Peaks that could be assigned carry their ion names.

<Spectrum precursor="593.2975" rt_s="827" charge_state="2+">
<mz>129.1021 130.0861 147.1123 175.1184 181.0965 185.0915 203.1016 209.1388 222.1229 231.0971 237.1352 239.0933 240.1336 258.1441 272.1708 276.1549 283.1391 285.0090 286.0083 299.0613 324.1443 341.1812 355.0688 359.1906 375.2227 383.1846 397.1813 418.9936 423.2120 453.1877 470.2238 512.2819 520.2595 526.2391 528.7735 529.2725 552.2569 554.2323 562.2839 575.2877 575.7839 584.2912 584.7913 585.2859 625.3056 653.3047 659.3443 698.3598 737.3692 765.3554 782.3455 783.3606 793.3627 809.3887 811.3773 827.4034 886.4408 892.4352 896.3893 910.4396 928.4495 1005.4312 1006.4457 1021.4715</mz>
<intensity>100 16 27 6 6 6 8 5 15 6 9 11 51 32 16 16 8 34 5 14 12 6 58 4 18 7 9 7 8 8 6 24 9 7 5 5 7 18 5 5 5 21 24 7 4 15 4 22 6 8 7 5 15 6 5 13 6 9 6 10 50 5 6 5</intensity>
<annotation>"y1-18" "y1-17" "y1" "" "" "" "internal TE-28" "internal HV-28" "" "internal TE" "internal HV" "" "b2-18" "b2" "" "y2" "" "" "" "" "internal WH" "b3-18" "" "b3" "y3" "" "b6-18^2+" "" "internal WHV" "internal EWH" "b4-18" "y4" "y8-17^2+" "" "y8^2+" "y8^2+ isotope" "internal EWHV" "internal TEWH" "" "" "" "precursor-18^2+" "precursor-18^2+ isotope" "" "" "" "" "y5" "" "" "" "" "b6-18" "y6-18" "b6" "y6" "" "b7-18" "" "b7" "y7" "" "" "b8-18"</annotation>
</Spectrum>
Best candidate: EKTEWHVEK
Chance of being right: 99%
Chemical formula: C53H80N14O17
Mass error: -1.8 ppm
Bonds covered: 8 of 8
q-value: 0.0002
Residues the ladder does not order: none

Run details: Taxonomy: Homo sapiens. Recorded for this sample: strain: Flp-In 293 T-REx; material: cells; genotype: BirA*-GR3KR SUMOylation-deficient glucocorticoid receptor (K277,293,703R), tetracycline-inducible; treatment: dexamethasone; time: 6 h; extract: Strep-Tactin biotin pull-down. The proteins were cleaved with trypsin. The instrument in this experiment was LTQ Orbitrap Elite; ions were fragmented by HCD.